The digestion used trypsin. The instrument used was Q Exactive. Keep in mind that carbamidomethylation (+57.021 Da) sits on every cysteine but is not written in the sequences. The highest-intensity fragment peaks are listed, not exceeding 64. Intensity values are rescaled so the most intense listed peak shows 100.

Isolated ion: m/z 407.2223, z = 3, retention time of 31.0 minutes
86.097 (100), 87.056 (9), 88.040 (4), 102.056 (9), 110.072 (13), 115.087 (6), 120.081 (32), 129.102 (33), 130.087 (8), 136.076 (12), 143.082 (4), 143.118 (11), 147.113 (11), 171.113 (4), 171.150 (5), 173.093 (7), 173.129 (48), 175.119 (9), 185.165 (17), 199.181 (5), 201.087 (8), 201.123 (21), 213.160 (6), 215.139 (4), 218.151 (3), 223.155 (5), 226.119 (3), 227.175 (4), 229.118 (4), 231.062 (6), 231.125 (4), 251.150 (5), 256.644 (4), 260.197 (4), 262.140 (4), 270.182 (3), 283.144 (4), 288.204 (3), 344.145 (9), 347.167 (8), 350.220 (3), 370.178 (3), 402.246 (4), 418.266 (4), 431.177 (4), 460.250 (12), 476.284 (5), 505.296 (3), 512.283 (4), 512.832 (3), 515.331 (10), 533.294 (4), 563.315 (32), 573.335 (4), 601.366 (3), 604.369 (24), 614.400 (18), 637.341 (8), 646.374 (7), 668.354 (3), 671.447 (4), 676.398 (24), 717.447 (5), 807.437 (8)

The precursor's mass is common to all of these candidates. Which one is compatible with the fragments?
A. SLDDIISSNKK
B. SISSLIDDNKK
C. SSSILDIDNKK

Candidate A, SLDDIISSNKK.

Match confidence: 99%
Peak labels:
immonium L/I: 86.097
a2: 173.129
y1-H2O: 129.102
y5: 563.315
y6: 676.398
b2: 201.123
y1: 147.113
int. LDD: 344.145
immonium N: 87.056
y1-NH3: 130.087
y4: 476.284
immonium D: 88.040
b4: 431.177